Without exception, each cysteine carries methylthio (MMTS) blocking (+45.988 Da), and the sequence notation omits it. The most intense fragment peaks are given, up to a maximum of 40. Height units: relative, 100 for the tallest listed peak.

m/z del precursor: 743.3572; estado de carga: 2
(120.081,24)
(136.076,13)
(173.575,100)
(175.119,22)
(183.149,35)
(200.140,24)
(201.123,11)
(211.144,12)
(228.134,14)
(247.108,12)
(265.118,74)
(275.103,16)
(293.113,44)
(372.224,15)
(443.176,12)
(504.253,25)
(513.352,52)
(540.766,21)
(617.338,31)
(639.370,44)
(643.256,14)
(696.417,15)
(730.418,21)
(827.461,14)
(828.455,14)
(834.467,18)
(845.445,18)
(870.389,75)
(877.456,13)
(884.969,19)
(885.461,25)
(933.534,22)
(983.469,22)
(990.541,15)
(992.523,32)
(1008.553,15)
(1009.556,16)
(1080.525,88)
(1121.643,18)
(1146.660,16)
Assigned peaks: F immonium = 120.081; Y immonium = 136.076; internal-IGG = 228.134; a2 = 265.118; b2-H2O = 275.103; b2 = 293.113; y3 = 443.176; y10^2 = 540.766; y5 = 643.256; y8 = 870.389; y9 = 983.469; y10 = 1080.525
Proposed peptide: EYLPIGGLAEFCK (confidence 99%)
Modifications: only the fixed ones
Theoretical neutral mass: 1484.7044 Da
Mass error: -3.0 ppm
Explained intensity: 38%
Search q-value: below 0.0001
Protein match: Aspartate aminotransferase, mitochondrial (Got2, P05202)
Measured neutral mass: 1484.700 Da

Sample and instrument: The sample material stems from Mus musculus. The study compares the lacrimal gland proteome of a mouse model of Sjögren's disease and aqueous-deficient dry eye with wild-type control mice. Lacrimal glands from 38-week-old male NOD-derived NOR/LtJ mice and age- and sex-matched BALB/c controls were analysed by label-free quantitative proteomics. Conditions of this sample: material: lacrimal gland; strain: NOR/LtJ (NOD-derived); health: Sjögren's disease model (dry eye); time: 38 weeks of age; extract: urea lysate, S-Trap tryptic digest. Protease: trypsin. Instrument: Orbitrap Fusion ETD (fragmentation by HCD).